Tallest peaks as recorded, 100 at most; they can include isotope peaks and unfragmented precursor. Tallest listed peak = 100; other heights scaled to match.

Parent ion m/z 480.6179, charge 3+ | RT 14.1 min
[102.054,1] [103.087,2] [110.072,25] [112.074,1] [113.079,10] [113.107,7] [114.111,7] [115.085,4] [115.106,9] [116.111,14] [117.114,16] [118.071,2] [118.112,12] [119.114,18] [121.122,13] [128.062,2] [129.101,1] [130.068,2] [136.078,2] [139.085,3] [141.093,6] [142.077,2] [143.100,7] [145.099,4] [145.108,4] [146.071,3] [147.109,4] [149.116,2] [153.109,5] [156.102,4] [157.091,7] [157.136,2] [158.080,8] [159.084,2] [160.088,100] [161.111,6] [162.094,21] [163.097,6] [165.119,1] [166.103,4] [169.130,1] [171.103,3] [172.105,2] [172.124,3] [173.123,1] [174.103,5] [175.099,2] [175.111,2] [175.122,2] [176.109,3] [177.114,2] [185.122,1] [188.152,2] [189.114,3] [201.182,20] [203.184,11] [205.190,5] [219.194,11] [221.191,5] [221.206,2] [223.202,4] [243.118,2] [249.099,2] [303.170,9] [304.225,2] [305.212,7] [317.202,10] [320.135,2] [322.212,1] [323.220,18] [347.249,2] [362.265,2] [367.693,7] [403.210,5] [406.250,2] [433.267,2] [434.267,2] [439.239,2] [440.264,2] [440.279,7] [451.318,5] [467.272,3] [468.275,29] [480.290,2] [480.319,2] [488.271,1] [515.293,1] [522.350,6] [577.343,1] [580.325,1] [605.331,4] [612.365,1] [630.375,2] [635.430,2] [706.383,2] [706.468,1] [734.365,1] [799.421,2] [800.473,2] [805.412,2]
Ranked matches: {"[+304.2054]-YHEALAK[+304.2054]": "confident, 99%"}
Modifications: an iTRAQ 8-plex tag on the N-terminus and an iTRAQ 8-plex tag on K7 | Chemical formula: C52[13C]14H106N16[15N]2O17 | Calculated monoisotopic mass: 1438.8394 Da | Precursor error: -5.2 ppm | Matched intensity: 36% | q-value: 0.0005 | Protein: Superoxide dismutase [Mn], mitochondrial (Sod2, P09671) | Organism: Mus musculus | Precursor neutral mass: 1438.832 Da
Assignments:
451.32 y1
522.35 y2
635.43 y3
706.47 y4
468.28 b1
605.33 b2
303.17 b2^2
734.37 b3
367.69 b3^2
805.41 b4
403.21 b4^2
440.28 a1
577.34 a2
706.38 a3
102.05 Imm-E
110.07 Imm-H
136.08 Imm-Y
305.21 cleaved tag
113.11 tag reporter
114.11 tag reporter
115.11 tag reporter
116.11 tag reporter
117.11 tag reporter
118.11 tag reporter
119.11 tag reporter
121.12 tag reporter

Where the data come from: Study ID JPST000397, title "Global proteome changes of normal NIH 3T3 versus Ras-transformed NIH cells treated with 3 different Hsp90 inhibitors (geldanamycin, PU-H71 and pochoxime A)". The analysed material came from Mus musculus. Enzyme used for proteolysis: trypsin. The mass spectrometer used for acquisition was TripleTOF 5600.